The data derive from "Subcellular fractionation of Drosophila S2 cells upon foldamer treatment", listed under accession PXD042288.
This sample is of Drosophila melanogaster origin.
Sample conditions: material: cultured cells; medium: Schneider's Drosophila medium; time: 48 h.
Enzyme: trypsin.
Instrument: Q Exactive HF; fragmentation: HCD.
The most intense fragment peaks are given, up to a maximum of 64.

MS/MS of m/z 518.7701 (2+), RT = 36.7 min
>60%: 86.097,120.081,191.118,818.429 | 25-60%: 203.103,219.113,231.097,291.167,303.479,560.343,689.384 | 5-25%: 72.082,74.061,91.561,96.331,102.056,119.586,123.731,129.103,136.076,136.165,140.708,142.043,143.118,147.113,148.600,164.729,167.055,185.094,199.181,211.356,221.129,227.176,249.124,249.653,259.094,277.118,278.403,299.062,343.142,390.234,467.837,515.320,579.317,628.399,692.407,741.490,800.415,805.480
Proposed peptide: AFEEGLVGSK
Match confidence: 0.99
Competing matches: none found
PTMs: none | Formula: C46H73N11O16 | Error: +1.9 ppm | Explained intensity: 64% | Protein: Gelsolin (Gel, Q07171) | Protein positions: 526-535 | Organism: Drosophila melanogaster | Observed mass: 1035.526 Da
Identified fragments: 147.11 (y1) | 291.17 (y3) | 390.23 (y4) | 560.34 (y6) | 689.38 (y7) | 818.43 (y8) | 219.11 (b2) | 129.10 (y1-H2O) | 800.42 (y8-H2O) | 191.12 (a2) | 231.10 (internal-EE-CO) | 249.12 (internal-FE-CO) | 259.09 (internal-EE) | 277.12 (internal-FE) | 72.08 (imm. V) | 86.10 (imm. L/I) | 102.06 (imm. E) | 120.08 (imm. F)